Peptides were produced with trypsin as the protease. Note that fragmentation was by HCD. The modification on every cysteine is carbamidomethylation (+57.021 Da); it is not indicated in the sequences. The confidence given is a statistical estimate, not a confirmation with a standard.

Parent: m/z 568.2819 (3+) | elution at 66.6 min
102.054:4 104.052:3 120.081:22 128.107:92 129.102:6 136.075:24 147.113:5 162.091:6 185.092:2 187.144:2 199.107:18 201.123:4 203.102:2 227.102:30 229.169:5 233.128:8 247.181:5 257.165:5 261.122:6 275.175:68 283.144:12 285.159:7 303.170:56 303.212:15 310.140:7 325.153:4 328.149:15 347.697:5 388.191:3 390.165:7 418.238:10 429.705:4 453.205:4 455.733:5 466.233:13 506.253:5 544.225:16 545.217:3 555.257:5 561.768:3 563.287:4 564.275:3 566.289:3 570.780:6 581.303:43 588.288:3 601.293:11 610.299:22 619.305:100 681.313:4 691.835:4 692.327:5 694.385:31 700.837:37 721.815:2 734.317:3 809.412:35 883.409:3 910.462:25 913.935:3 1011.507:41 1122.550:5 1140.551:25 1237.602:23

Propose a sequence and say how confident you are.
(+42.01)-IFYPETTDIYDRK
Match probability: 0.99

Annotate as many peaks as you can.
147.113: y1
303.212: y2
418.238: y3
581.303: y4
694.385: y5
347.697: y5++
809.412: y6
910.462: y7
455.733: y7++
1011.507: y8
506.253: y8++
1140.551: y9
570.780: y9++
1237.602: y10
619.305: y10++
700.837: y11++
303.170: b2
466.233: b3
563.287: b4
692.327: b5
129.102: y1-H2O
564.275: y4-NH3
561.768: y9-H2O++
610.299: y10-H2O++
691.835: y11-H2O++
285.159: b2-H2O
128.107: a1
275.175: a2
185.092: internal TT-H2O
199.107: internal PE-CO
203.102: internal TT
227.102: internal PE
233.128: internal YP-CO
261.122: internal YP
310.140: internal PET-H2O
328.149: internal PET
390.165: internal YPE
544.225: internal PETTD
102.054: imm E
120.081: imm F
136.075: imm Y